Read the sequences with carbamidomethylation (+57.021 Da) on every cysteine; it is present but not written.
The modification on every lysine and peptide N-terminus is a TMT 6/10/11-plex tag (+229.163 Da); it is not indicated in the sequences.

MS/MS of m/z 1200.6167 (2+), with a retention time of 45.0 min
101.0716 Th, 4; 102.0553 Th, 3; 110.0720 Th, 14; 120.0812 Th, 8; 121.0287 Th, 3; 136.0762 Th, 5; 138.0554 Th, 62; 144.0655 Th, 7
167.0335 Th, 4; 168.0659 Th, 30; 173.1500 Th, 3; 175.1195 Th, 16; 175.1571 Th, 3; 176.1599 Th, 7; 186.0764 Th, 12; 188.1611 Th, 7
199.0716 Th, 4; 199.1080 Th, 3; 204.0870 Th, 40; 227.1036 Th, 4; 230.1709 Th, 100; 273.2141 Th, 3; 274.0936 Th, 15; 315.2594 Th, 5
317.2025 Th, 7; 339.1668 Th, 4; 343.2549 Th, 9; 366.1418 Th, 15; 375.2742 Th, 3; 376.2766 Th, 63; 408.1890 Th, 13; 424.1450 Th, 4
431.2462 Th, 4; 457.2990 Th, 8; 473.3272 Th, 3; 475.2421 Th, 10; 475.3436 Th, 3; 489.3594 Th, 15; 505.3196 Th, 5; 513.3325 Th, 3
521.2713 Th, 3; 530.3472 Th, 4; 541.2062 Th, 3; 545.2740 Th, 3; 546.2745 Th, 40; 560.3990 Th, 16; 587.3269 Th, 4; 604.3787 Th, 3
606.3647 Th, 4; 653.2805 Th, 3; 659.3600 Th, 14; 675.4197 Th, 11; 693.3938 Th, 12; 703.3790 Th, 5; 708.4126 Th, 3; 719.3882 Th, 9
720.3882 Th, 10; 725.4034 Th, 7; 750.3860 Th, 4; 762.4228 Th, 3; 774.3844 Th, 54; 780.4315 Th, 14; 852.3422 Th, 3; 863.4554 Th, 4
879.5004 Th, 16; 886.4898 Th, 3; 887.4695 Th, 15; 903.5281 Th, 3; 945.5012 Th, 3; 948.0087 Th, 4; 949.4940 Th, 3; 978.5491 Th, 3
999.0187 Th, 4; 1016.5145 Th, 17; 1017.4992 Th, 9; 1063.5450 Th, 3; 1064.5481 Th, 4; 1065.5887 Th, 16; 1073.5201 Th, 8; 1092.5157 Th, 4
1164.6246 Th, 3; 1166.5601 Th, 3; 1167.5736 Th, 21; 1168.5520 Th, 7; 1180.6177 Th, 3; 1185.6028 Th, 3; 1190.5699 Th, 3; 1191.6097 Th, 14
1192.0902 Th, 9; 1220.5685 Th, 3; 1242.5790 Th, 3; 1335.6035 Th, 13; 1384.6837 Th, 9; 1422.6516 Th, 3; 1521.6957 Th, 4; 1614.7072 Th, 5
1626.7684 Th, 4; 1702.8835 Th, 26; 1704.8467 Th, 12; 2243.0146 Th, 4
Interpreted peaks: 376.28 (y1), 505.32 (y2), 606.36 (y3), 693.39 (y4), 780.43 (y5), 879.50 (y6), 1065.59 (y8), 1180.62 (y9), 317.20 (b1), 431.25 (b2), 546.27 (b3), 659.36 (b4), 774.38 (b5), 887.47 (b6), 1016.51 (b7), 1073.52 (b8), 1335.60 (b10), 1422.65 (b11), 762.42 (y5-H2O), 1191.61 (precursor-H2O++), 1192.09 (precursor-NH3++), 102.06 (immonium E), 120.08 (immonium F), 230.17 (tag ion)
ID: SNDIDLEGFDSVVSSTEK
Confidence: 99%
Mods: only the fixed ones
Elemental formula: C97[13C]8H168N22[15N]2O39
Error: +3.3 ppm
Share of listed intensity explained: 43%
Cleavages seen: 17 of 17
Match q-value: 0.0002
Species: Homo sapiens
Order not shown by the fragments: none

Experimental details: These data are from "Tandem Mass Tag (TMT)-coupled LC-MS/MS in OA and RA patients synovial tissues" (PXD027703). The sample material stems from Homo sapiens. Sample details: run type: fraction series; material: synovial tissue; mixed groups: rheumatoid arthritis pools and osteoarthritis pools; extract: high pH reversed-phase peptide fraction. Protein cleavage by trypsin. The mass spectrometer used was Q Exactive, with HCD as the fragmentation method.